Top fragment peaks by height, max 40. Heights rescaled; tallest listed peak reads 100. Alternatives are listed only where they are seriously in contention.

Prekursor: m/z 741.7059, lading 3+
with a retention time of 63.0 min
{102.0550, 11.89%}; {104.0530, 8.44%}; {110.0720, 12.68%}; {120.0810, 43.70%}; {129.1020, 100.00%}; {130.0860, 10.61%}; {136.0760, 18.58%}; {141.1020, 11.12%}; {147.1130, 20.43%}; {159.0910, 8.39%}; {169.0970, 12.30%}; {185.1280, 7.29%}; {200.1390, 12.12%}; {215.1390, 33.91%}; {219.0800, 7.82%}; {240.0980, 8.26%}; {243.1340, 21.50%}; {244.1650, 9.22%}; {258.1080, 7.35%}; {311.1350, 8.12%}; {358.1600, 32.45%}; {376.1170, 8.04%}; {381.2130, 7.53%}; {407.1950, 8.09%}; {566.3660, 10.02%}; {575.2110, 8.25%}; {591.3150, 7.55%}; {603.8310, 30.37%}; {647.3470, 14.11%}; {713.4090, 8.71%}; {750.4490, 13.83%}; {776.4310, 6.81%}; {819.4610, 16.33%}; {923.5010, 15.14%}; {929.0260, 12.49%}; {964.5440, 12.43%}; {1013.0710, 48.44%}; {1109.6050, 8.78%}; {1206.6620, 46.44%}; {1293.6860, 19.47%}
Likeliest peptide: LEDMEQALSPSVFK[Carbamidomethyl]AIMEK
Estimated probability: 90%
Alternative assignments: -
Mods: carbamidomethylation on K14 | Elemental formula: C97H159N23O32S2 | Precursor error: -0.2 ppm | Intensity explained: 66% | Bonds covered: 10 of 18 | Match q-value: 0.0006 | Taxon: Homo sapiens | Residues the ladder does not order: L1-E2, M4-L8, S11-V12, A15-I16, M17-E18
Ions assigned: {"y1": 147.1130, "y3": 407.1950, "y5": 591.3150, "y6": 776.4310, "y7": 923.5010, "y9": 1109.6050, "y10": 1206.6620, "y10^2+": 603.8310, "y11": 1293.6860, "y11^2+": 647.3470, "b2": 243.1340, "b3": 358.1600, "y1-H2O": 129.1020, "y1-NH3": 130.0860, "a2": 215.1390, "int AL": 185.1280, "int EQ-H2O": 240.0980, "int EQ": 258.1080, "int EDM": 376.1170, "imm E": 102.0550, "imm M": 104.0530, "imm F": 120.0810}

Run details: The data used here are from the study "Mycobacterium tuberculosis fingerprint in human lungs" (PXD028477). The study covers Homo sapiens and Mycobacterium tuberculosis H37Rv. For digestion, trypsin was used. Instrument = Q Exactive HF-X.